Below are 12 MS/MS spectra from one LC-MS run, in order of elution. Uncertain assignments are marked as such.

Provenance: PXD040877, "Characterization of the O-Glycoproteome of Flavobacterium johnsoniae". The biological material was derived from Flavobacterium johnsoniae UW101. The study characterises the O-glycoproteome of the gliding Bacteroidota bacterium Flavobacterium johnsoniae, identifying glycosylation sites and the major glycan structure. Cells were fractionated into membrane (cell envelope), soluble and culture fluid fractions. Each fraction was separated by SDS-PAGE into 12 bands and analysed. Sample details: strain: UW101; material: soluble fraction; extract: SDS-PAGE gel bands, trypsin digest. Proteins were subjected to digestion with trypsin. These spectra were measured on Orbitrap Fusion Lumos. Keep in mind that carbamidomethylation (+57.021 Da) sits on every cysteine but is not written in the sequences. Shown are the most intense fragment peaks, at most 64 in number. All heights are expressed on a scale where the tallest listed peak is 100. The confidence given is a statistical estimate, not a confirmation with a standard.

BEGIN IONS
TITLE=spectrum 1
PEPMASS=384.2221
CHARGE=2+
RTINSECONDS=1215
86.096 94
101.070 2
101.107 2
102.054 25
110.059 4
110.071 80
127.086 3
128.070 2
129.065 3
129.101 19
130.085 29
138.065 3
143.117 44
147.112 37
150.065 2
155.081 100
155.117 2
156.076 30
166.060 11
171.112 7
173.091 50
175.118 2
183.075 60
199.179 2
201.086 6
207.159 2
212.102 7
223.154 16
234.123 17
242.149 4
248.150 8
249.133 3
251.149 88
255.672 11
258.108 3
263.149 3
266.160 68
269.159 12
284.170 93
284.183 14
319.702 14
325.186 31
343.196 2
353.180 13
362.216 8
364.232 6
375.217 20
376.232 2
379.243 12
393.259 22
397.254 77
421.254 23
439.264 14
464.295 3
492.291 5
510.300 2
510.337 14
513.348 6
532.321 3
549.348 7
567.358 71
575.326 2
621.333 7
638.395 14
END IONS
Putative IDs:
1) EAGLLHK [90%]
PTMs: none; Explained intensity: 76%; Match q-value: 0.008; Protein match: CheR glutamate methyltransferase-like protein (Fjoh_3352, A5FEK2)
Fragment assignments: 86.096 imm L/I, 101.070 internal AG-CO, 101.107 imm K, 102.054 a(1), 110.071 imm H, 129.065 internal AG, 129.101 y(1)-H2O, 130.085 y(1)-NH3, 143.117 internal GL-CO, 147.112 y(1), 171.112 internal GL, 173.091 a(2), 183.075 b(2)-H2O, 201.086 b(2), 223.154 internal LH-CO, 242.149 internal AGL, 251.149 internal LH, 255.672 y(4)++, 258.108 b(3), 266.160 y(2)-H2O, 284.170 y(2), 284.183 y(5)++, 319.702 y(6)++, 353.180 b(4)-H2O, 364.232 internal LLH, 375.217 p-H2O++, 379.243 y(3)-H2O, 397.254 y(3), 421.254 internal GLLH, 510.337 y(4), 567.358 y(5), 621.333 b(6), 638.395 y(6)

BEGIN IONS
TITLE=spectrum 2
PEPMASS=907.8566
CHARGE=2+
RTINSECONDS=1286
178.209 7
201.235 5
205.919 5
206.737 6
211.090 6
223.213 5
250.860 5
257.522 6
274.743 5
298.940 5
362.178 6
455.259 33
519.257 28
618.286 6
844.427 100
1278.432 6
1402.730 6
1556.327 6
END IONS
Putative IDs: none found

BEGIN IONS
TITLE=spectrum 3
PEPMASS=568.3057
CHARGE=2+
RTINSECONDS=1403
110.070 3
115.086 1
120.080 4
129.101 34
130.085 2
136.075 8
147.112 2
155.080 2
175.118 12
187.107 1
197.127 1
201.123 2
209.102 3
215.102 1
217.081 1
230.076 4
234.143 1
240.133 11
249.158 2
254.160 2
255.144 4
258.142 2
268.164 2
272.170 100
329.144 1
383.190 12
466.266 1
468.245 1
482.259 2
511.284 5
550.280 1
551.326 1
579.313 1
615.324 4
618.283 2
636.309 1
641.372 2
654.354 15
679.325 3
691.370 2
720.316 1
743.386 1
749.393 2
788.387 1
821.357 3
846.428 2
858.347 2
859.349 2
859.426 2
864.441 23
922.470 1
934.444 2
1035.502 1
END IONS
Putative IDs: unidentified

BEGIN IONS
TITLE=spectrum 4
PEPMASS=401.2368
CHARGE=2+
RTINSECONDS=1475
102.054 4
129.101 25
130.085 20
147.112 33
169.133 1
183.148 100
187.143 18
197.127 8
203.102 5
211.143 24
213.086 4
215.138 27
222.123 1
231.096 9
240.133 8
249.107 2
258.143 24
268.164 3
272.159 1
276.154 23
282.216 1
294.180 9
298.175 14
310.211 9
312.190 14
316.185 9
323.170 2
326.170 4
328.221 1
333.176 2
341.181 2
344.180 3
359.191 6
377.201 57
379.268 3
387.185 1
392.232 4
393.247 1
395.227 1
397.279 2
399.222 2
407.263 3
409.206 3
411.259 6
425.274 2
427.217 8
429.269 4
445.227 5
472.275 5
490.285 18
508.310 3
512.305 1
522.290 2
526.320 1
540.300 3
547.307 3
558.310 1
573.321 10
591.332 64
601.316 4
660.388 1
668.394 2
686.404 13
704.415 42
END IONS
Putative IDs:
1) PLTLTEK [90%]
PTMs: none; Explained intensity: 90%
Fragment assignments: 102.054 imm E, 129.101 y(1)-H2O, 130.085 y(1)-NH3, 147.112 y(1), 183.148 a(2), 187.143 internal LT-CO, 197.127 internal LT-H2O, 203.102 internal TE-CO, 211.143 b(2), 213.086 internal TE-H2O, 215.138 internal LT, 231.096 internal TE, 258.143 y(2)-H2O, 276.154 y(2), 294.180 b(3)-H2O, 298.175 internal TLT-H2O, 310.211 internal LTL-H2O, 312.190 b(3), 316.185 internal TLT, 326.170 internal LTE-H2O, 328.221 internal LTL, 344.180 internal LTE, 359.191 y(3)-H2O, 377.201 y(3), 392.232 p-H2O++, 397.279 a(4), 407.263 b(4)-H2O, 425.274 b(4), 429.269 internal LTLT, 445.227 internal TLTE, 472.275 y(4)-H2O, 490.285 y(4), 508.310 b(5)-H2O, 526.320 b(5), 573.321 y(5)-H2O, 591.332 y(5), 686.404 y(6)-H2O, 704.415 y(6)

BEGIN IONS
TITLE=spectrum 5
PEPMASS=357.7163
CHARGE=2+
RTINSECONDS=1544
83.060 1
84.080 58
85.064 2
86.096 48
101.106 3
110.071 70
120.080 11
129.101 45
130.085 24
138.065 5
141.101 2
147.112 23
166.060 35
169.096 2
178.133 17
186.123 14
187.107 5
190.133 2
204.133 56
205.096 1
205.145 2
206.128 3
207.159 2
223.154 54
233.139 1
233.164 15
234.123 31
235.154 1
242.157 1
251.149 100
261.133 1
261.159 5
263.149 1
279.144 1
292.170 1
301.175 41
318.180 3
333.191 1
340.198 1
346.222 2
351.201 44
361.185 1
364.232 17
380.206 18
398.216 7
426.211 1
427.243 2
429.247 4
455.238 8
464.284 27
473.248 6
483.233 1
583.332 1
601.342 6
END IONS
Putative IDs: unknown

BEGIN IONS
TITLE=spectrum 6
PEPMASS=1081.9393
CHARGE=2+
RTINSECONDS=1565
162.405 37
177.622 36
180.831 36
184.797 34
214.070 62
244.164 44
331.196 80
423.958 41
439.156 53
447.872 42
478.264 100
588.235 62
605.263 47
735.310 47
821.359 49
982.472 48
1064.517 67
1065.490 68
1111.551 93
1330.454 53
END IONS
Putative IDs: none found

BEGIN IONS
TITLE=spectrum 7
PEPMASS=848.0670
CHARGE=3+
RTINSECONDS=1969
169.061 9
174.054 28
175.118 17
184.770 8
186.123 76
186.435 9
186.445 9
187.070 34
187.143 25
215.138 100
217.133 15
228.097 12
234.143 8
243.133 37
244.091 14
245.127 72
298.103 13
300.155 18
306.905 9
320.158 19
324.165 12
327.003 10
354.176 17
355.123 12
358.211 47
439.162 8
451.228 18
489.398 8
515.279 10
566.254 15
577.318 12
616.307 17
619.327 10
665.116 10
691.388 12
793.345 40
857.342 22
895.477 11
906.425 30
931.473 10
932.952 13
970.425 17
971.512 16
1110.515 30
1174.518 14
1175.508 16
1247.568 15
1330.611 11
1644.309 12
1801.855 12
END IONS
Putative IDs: not identified

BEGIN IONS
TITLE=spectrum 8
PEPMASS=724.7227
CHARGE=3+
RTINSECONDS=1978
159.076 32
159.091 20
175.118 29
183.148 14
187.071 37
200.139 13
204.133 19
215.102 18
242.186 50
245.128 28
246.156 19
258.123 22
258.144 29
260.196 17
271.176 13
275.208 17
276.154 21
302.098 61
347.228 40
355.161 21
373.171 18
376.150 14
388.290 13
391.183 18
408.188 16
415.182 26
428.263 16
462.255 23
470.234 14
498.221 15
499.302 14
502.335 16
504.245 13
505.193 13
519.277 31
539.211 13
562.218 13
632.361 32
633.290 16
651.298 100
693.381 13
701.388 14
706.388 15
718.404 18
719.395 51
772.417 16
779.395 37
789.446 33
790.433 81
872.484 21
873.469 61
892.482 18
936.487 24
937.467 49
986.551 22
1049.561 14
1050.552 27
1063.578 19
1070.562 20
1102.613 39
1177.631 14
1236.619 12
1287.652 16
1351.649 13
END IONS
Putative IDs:
1) LKWALTENNPIIKPYDEK [99%]
PTMs: none; Explained intensity: 28%; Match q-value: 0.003; Protein match: DinB-like domain-containing protein (Fjoh_0486, A5FMQ0)
Fragment assignments: 159.091 imm W, 242.186 b(2), 258.144 y(2)-H2O, 276.154 y(2), 373.171 y(3)-H2O, 376.150 internal PYD, 391.183 y(3), 428.263 b(3), 499.302 b(4), 504.245 internal KPYD, 505.193 internal PYDE, 633.290 y(5)-H2O, 651.298 y(5), 779.395 y(6), 892.482 y(7), 1070.562 b(9), 1102.613 y(9)
Apparently also in the isolation window: VDGELM[Oxidation]ASLGNSIK, charge 2, m/z 725.36; its peaks: 215.102 b(2), 260.196 y(2), 347.228 y(3), 718.404 y(7), 789.446 y(8), 936.487 y(9), 1049.561 y(10)

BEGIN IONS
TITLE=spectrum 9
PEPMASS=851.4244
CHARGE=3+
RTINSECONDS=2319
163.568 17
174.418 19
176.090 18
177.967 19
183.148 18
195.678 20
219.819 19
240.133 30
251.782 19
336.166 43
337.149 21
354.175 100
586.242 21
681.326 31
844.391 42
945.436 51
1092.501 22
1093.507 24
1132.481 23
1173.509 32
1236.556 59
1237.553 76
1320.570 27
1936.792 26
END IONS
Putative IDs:
1) EKGFASTNVVLGIGSFTYQYNTR [60%]
Fragment assignments: 240.133 b(2)-H2O, 681.326 y(5), 844.391 y(6), 945.436 y(7), 1092.501 y(8), 1093.507 y(8) 13C, 1236.556 y(10), 1237.553 y(10) 13C

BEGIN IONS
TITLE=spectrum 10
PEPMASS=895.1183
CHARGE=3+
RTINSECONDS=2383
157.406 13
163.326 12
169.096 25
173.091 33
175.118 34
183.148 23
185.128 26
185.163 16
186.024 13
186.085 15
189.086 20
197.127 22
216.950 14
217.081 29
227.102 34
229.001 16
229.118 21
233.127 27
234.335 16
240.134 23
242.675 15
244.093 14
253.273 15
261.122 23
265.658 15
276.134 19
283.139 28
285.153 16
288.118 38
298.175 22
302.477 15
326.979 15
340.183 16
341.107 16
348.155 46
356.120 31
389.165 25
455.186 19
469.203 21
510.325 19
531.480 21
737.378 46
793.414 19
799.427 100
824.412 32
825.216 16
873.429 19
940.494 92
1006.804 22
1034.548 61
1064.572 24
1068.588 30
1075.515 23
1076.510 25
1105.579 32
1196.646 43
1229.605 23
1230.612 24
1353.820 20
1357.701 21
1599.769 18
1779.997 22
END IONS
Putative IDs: unknown

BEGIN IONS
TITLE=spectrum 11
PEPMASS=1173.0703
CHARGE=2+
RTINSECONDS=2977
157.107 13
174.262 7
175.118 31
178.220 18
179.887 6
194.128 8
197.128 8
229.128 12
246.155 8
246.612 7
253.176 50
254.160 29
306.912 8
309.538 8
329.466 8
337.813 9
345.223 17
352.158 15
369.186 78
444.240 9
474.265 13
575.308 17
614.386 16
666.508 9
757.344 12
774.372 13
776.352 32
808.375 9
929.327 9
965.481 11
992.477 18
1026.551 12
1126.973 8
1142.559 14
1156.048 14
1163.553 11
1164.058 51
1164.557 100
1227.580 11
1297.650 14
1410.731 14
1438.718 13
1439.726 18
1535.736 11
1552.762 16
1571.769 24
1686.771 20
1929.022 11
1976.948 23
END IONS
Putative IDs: unidentified

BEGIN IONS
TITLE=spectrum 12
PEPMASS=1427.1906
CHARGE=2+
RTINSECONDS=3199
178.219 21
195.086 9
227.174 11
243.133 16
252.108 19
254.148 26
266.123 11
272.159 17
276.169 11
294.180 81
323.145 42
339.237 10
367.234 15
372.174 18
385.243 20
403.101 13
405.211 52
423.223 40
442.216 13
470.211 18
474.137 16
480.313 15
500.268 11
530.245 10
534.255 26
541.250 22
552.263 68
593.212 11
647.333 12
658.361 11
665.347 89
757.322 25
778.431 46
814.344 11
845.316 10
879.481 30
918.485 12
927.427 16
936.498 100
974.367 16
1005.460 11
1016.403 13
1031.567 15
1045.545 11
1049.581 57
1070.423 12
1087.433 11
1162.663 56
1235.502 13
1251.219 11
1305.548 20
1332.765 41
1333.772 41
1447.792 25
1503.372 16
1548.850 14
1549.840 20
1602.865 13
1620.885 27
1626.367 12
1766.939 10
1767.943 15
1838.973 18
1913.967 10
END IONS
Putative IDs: no peptide assigned